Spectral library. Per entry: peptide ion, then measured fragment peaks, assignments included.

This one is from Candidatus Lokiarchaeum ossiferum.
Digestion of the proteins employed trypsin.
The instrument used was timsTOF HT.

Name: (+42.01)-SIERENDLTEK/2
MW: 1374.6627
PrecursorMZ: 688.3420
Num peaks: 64
327.205 20
377.189 25
377.197 42 y3+
380.179 37
457.199 15
472.246 23
473.284 29
510.270 20 b4-H2O+
514.785 46
514.807 31
528.271 15 b4+
537.239 31
541.758 32 b9-H2O++
558.259 21 y9-H2O++
571.341 39
591.203 14
597.300 12
601.340 20
603.290 23
644.277 23
657.814 46
671.330 47
675.987 23
679.330 62 precursor-H2O++
679.347 37
682.633 12
683.563 36
684.376 17
691.709 16
698.292 13
729.351 16
742.388 21
771.356 47 b6+
772.325 24
808.486 14
817.044 44
847.409 16
850.361 17
851.350 22
858.390 14 a7+
868.347 31
886.368 35
886.379 17
886.398 80 b7+
887.389 30
899.063 14
927.410 15
937.903 31
941.375 17
999.468 39 b8+
1004.505 17 y8+
1017.492 22
1056.493 25
1082.506 15 b9-H2O+
1082.519 12
1082.538 21
1083.509 23 b9-NH3+
1100.526 100 b9+
1108.490 18
1117.504 24
1117.543 17
1229.587 16 b10+
1231.588 13
1265.578 20
Assignment confidence: 98%

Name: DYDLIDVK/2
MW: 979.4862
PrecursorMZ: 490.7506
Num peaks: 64
216.063 4
226.152 4
229.116 16
230.115 3
233.090 13
235.029 3
246.178 5
246.183 9 y2+
251.098 53 a2+
252.105 3
279.094 3 b2+
308.685 4
311.131 3
336.188 3
342.191 5
342.203 13 int(DLI)
345.136 3
347.209 4
347.225 3
361.203 15
361.212 8 y3+
371.202 4
392.178 4 int(YDL)
394.122 5 b3+
394.141 5
413.276 4
416.233 3
425.218 3
439.216 3
443.213 6
457.211 3
457.231 23 int(DLID)
458.199 3
459.259 3
474.292 20 y4+
486.288 3
487.256 3
507.217 3 b4+
546.244 3
551.304 3
556.290 5
556.299 6
572.304 3
579.347 2
587.342 3
587.373 44 y5+
588.385 8
588.397 3
600.314 3
635.319 3
635.343 4
636.334 3
654.387 5
671.425 18
672.399 3
684.400 3 y6-H2O+
685.348 4
686.397 6
702.402 100 y6+
703.616 3
704.399 3
730.945 3
822.358 3
865.472 4 y7+
Assignment confidence: 99%

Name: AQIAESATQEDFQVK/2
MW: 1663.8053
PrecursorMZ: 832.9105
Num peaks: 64
200.105 39 b2+
261.149 24
278.142 25
286.196 32
296.156 51 b3-NH3+
313.186 68 b3+
359.111 21
384.226 29 b4+
424.216 16
454.249 51
471.233 17
485.266 21
494.225 39
496.201 28
513.262 87 b5+
513.281 18
550.782 23
583.217 28
600.336 30
601.304 28
611.284 17
631.800 100
636.322 29
636.342 29 y5+
654.812 20
672.331 34
676.826 27 y12++
695.808 32
708.371 19
710.853 24
726.387 23
733.873 27
762.392 20
768.386 20
772.382 24 b8+
779.860 21
804.851 22
823.387 28
823.398 42
823.411 41
841.394 19
866.416 18
893.438 26 y7+
930.406 18
962.400 26
994.483 55 y8+
994.498 17
995.448 30
995.505 30
1035.460 22
1065.504 19
1065.525 31 y9+
1065.536 31
1135.535 18 y10-NH3+
1152.528 44
1152.560 66 y10+
1241.571 17
1281.591 25 y11+
1281.648 21
1294.644 19
1352.615 33
1352.644 43 y12+
1353.631 59
1465.742 19 y13+
Assignment confidence: 99%